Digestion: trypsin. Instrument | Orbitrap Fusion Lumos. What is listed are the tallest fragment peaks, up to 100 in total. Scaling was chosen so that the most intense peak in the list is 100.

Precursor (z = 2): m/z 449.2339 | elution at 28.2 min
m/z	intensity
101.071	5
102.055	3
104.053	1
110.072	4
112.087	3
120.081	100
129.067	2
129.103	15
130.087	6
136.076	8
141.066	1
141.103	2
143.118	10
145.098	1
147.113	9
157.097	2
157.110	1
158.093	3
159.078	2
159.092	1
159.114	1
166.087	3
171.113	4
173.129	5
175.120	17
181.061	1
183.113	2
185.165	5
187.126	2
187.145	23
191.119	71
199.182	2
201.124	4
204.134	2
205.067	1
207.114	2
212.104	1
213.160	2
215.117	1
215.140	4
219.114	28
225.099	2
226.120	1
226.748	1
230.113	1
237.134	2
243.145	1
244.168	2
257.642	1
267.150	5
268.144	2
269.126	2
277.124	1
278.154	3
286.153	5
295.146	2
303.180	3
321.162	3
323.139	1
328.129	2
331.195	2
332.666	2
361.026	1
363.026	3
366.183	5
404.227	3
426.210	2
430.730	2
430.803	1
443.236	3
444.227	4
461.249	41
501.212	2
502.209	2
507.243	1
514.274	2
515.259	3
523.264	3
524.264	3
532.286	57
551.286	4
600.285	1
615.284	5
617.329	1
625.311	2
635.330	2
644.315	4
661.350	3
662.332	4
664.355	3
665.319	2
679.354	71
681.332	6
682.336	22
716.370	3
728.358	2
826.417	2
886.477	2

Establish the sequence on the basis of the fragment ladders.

Taking the precursor at m/z 449.2339 with its charge of 2+, we get a neutral mass of 896.453 Da.

y ladder (C-terminus first), start = water + proton (19.018):
y1 175.120: +156.102 = R
y2 303.180: +128.060 = Q
y3 404.227: +101.047 = T
y4 461.249: +57.022 = G
y5 532.286: +71.037 = A
y6 679.354: +147.068 = F
y7 826.417: +147.063 = F
From the last y ion up to MH+: 71.04 = A

b series | from N-terminus | start H+ (1.007):
b2 219.114: +218.107 = a gap that could be A + F
b3 366.183: +147.069 = F

AFFAGTQR matches; calculated mass 896.450 Da.

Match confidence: very high, 99%
Matched peaks: Imm-Q 101.071 | Imm-R-NH3 112.087 | Imm-F 120.081 | internal AG 129.067 | internal GT-H2O 141.066 | y1-H2O+ 157.110 | y1-NH3+ 158.093 | internal GT 159.078 | y1+ 175.120 | a2+ 191.119 | internal TQ-H2O 212.104 | b2+ 219.114 | internal TQ 230.113 | y5-H2O++ 257.642 | internal FF-CO 267.150 | y2-NH3+ 286.153 | internal FF 295.146 | y2+ 303.180 | b3+ 366.183 | y3+ 404.227 | y4-H2O+ 443.236 | y4-NH3+ 444.227 | y4+ 461.249 | y5-H2O+ 514.274 | y5-NH3+ 515.259 | y5+ 532.286 | y6-H2O+ 661.350 | y6-NH3+ 662.332 | y6+ 679.354 | y7+ 826.417